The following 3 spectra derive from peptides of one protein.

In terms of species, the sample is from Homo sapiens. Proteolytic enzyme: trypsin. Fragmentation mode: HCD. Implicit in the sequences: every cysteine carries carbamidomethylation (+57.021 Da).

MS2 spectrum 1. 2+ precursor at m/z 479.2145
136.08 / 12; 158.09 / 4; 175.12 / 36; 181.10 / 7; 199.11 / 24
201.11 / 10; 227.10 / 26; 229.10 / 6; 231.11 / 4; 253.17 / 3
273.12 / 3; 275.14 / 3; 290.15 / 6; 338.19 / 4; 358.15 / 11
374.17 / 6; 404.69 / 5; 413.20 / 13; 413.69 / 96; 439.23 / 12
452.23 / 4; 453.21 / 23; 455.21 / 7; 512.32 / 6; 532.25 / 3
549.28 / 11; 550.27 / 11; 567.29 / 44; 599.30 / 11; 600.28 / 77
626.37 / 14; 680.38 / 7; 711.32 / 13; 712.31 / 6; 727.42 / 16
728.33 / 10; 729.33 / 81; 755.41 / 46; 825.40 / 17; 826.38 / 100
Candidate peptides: {"MPEFYN[+0.9840]R": 0.99}
Peaks accounted for: imm(Y) (136.08); y1-NH3 (158.09); y1 (175.12); PE-CO internal (199.11); a2 (201.11); PE internal (227.10); b2 (229.10); y2-NH3 (273.12); y2 (290.15); b3 (358.15); PEF internal (374.17); y6-H2O^2+ (404.69); y6^2+ (413.69); y3 (453.21); y4 (600.28); y5-H2O (711.32); y5 (729.33); y6 (826.38)

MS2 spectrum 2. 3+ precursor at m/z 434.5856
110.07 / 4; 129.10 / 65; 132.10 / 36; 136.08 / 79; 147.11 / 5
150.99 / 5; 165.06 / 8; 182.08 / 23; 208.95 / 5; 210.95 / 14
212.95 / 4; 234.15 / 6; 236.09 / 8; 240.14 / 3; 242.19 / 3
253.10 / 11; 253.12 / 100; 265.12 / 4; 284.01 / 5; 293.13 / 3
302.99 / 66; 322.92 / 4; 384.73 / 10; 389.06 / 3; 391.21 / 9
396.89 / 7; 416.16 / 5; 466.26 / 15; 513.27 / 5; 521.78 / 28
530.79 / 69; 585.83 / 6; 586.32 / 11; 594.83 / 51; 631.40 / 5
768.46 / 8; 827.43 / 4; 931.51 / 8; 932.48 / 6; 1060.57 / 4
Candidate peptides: {"LKEYHRLQSK": 0.99}
Peaks accounted for: imm(H) (110.07); y1-H2O (129.10); imm(Y) (136.08); y1 (147.11); y2 (234.15); b2 (242.19); y6^2+ (384.73); y9^3+ (396.89); y7^2+ (466.26); y8-H2O^2+ (521.78); y8^2+ (530.79); y9-H2O^2+ (585.83); y9-NH3^2+ (586.32); y9^2+ (594.83); y5 (631.40); y6 (768.46); y7 (931.51); y8 (1060.57)

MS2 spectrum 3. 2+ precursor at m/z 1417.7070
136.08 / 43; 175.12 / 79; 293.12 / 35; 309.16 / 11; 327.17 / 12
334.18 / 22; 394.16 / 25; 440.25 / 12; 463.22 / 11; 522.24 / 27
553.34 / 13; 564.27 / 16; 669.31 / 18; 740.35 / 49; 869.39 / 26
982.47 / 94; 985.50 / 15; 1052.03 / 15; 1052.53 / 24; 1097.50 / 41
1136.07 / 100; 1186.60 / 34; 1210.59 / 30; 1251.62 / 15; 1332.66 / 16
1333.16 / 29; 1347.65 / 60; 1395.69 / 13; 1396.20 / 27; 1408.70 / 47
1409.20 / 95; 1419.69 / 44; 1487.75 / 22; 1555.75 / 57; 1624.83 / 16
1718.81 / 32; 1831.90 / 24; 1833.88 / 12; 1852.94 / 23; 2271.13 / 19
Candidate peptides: {"GIYETPAGTILYHAHLDIEAFTMDR": 0.99}
Peaks accounted for: imm(Y) (136.08); y1 (175.12); YE internal (293.12); TPAG internal (327.17); b3 (334.18); YET internal (394.16); PAGTI internal (440.25); b4 (463.22); y4 (522.24); PAGTIL internal (553.34); b5 (564.27); y5 (669.31); y6 (740.35); y7 (869.39); y8 (982.47); b10-H2O (985.50); y18^2+ (1052.03); y18^2+ isotope (1052.53); y9 (1097.50); y20^2+ (1136.07); y21^2+ (1186.60); y10 (1210.59); y23^2+ (1332.66); y23^2+ isotope (1333.16); y11 (1347.65); parent-H2O^2+ (1408.70); parent-NH3^2+ (1409.20); b14 (1487.75); y13 (1555.75); b15 (1624.83); y14 (1718.81); y15 (1831.90); b17 (1852.94); y20 (2271.13)

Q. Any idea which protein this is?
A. Argininosuccinate synthase (ASS1, P00966).

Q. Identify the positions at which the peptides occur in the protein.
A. MPEFYNR (147-153), GIYETPAGTILYHAHLDIEAFTMDR (280-304), LKEYHRLQSK (399-408).

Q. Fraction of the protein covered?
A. 42 of 412 residues, which is 10%.